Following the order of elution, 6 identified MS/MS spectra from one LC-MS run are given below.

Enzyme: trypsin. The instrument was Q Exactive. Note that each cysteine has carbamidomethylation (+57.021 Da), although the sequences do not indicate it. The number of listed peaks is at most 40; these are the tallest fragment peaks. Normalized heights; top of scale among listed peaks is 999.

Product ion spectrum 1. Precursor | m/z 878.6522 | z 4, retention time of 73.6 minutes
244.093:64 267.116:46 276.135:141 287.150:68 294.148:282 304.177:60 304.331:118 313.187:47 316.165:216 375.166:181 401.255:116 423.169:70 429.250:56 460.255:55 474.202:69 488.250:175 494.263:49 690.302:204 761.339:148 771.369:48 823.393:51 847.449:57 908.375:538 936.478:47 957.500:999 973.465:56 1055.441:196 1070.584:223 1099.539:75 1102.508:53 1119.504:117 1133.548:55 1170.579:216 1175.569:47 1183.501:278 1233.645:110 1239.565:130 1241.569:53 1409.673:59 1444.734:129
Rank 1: FRCPEAM(+15.99)FQPSFLGMEASGIHETTYNSIM(+15.99)K
Estimated probability: 90%
Stretches of unproven order: F1-R2, C3-E5, P10-S18, G19-I20, Y25-N26, S27-I28, M29-K30
Fragment annotation:
276.135  y2-H2O
287.150  b2-NH3
294.148  y2
304.177  b2
423.169  internal M(+15.99)FQ
494.263  y4
690.302  b5
761.339  b6
771.369  y6
908.375  b7
973.465  y8
1055.441  b8
1102.508  y9
1119.504  b9-CH4SO
1175.569  y10-CH4SO
1183.501  b9
1239.565  y10
1409.673  y12
Likely interfering peptide: LAEPNYLPTEQDVLR (2+, m/z 879.46): y8 957.500, y9 1070.584, y10 1233.645, y12 1444.734

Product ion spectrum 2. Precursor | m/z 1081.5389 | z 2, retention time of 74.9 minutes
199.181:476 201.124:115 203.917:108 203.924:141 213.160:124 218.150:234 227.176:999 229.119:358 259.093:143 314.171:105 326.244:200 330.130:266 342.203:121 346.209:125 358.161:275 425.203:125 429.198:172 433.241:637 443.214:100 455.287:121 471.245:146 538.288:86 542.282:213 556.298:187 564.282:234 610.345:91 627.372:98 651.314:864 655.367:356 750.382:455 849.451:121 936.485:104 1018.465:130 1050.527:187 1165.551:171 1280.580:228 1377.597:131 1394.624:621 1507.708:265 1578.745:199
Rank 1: LLVEEAINDDNSVVSMSQAK
Estimated probability: 99%
Stretches of unproven order: A19-K20
Fragment annotation:
199.181  a2
201.124  y2-NH3
213.160  internal LV
218.150  y2
227.176  b2
229.119  internal VE
259.093  internal EE
314.171  internal EAI
326.244  b3
330.130  internal EEA
342.203  internal LVE
346.209  y3
358.161  internal VEE
429.198  internal VEEA
433.241  y4
443.214  internal EEAI
455.287  b4
471.245  internal LVEE
564.282  y5
627.372  a6
651.314  y6
655.367  b6
750.382  y7
849.451  y8
936.485  y9
1050.527  y10
1165.551  y11
1280.580  y12
1377.597  y13-NH3
1394.624  y13
1507.708  y14
1578.745  y15

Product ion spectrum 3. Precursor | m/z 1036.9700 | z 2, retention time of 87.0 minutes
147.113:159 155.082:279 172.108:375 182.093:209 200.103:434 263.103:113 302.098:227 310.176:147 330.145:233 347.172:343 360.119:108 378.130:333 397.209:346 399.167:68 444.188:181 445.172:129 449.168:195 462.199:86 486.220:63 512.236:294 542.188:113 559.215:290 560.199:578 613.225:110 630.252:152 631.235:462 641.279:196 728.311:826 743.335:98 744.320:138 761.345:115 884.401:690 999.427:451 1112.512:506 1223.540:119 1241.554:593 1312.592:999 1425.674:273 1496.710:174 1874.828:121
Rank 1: QAFDDALAELDGVSEDSYK
Estimated probability: 99%
Stretches of unproven order: Q1-A2, G12-V13
Fragment annotation:
147.113  y1
172.108  a2
182.093  b2-H2O
200.103  b2
263.103  internal FD
302.098  internal DDA
310.176  y2
330.145  b3-NH3
347.172  b3
378.130  internal FDD
397.209  y3
444.188  b4-H2O
445.172  b4-NH3
449.168  internal AFDD
462.199  b4
512.236  y4
559.215  b5-H2O
560.199  b5-NH3
630.252  b6-H2O
631.235  b6-NH3
641.279  y5
728.311  y6
743.335  b7-H2O
744.320  b7-NH3
761.345  b7
884.401  y8
999.427  y9
1112.512  y10
1223.540  y11-H2O
1241.554  y11
1312.592  y12
1425.674  y13
1496.710  y14

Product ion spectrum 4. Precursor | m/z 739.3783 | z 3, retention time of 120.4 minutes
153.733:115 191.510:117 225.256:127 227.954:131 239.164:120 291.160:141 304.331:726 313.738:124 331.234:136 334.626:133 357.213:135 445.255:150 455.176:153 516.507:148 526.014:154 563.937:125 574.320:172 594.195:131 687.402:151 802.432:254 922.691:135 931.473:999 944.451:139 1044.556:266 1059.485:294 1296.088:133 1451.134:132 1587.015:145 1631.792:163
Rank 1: LSVGLEDTEDLIEDLDQALK
Estimated probability: 90%
Stretches of unproven order: L1-G4, L5-E9, D16-Q17, A18-K20
Fragment annotation:
331.234  y3
357.213  b4
574.320  y5
687.402  y6
802.432  y7
931.473  y8
944.451  b9
1044.556  y9
1059.485  b10

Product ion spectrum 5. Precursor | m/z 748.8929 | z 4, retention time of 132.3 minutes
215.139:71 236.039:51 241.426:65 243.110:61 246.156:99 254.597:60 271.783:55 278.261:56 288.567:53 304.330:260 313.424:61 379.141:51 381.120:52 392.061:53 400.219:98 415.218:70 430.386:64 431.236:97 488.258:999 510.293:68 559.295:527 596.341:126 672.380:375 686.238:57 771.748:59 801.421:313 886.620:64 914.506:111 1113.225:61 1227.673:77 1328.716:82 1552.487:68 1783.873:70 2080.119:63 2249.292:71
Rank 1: IASGAPVYQAAVMEYLTAEILELAGNAAR
Estimated probability: 90%
Stretches of unproven order: I1-A5, P6-V7, Y8-L16, A18-I20, N26-A27, A28-R29
Fragment annotation:
215.139  internal LT
243.110  internal AGN
246.156  y2
400.219  b5
415.218  internal LTAE
431.236  y4
488.258  y5
559.295  y6
596.341  b7
672.380  y7
801.421  y8
914.506  y9
1227.673  y12
1328.716  y13

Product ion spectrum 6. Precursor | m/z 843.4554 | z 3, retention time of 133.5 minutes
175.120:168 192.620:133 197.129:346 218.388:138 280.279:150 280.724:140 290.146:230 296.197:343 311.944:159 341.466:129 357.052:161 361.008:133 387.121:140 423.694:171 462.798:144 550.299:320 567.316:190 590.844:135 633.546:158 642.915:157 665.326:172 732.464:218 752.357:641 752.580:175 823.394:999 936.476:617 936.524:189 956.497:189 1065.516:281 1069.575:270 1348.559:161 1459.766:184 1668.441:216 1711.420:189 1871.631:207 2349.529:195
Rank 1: QLLEELTELPVVVELASDFLDR
Estimated probability: 90%
Stretches of unproven order: Q1-E8, P10-V13, F19-L20
Fragment annotation:
175.120  y1
197.129  internal PV
290.146  y2
296.197  internal PVV
550.299  y4
665.326  y5
752.357  y6
823.394  y7
936.476  y8
956.497  b8
1065.516  y9
1069.575  b9
1459.766  y13